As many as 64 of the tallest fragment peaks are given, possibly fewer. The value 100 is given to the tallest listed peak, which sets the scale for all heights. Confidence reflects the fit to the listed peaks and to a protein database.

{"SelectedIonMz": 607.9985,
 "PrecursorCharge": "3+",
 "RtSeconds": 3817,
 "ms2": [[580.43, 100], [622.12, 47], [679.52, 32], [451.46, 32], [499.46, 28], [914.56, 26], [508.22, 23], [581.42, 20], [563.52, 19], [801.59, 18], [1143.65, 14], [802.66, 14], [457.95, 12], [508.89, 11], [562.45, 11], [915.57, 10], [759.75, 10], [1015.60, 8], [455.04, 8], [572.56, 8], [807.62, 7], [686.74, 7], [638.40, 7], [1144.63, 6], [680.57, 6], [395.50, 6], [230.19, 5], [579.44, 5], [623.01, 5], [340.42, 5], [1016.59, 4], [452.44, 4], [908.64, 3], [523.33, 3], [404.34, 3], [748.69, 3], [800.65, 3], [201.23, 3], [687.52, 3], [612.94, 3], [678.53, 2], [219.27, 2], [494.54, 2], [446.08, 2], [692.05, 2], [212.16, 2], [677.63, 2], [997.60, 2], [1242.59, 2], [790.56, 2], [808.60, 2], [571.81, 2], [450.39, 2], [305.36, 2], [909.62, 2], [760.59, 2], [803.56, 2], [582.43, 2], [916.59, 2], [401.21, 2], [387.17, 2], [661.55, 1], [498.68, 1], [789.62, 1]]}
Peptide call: (itraq8)-W(diox)DYLTQVEK(itraq8) (fairly high, 90%)
Molecular formula: C69[13C]14H128N18[15N]2O25
Precursor mass error: -1.8 ppm
Intensity explained: 82%
Precursor neutral mass: 1820.974 Da
Fragment matches:
- y(3)(2+), 340.42
- y(4)-18(2+), 395.50
- y(4)(2+), 404.34
- y(1), 451.46
- y(1) isotope, 452.44
- y(5)(2+), 455.04
- b(4)(2+), 457.95
- b(5)-18(2+), 499.46
- b(5)(2+), 508.22
- b(1), 523.33
- y(2)-18, 562.45
- b(6)-18(2+) or y(2)-17, 563.52
- b(6)(2+), 572.56
- y(2), 580.43
- y(2) isotope, 581.42
- b(7)-18(2+), 612.94
- b(7)(2+), 622.12
- b(2), 638.40
- y(3), 679.52
- y(3) isotope, 680.57
- b(3), 801.59
- y(4), 807.62
- y(4) isotope, 808.60
- y(5), 908.64
- y(5) isotope, 909.62
- b(4), 914.56
- b(4) isotope, 915.57
- b(5)-18, 997.60
- b(5), 1015.60
- b(5) isotope, 1016.59
- b(6), 1143.65
- b(6) isotope, 1144.63
- b(7), 1242.59

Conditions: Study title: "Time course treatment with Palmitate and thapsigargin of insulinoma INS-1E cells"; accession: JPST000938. Sample origin: Rattus rattus. Experimental condition: material: INS-1E insulinoma cells; strain: INS-1E. Digestion was done with trypsin. Spectra were acquired by CID fragmentation; the instrument was LTQ Orbitrap Velos. Low-resolution MS/MS; allow 0.5 m/z on fragment masses.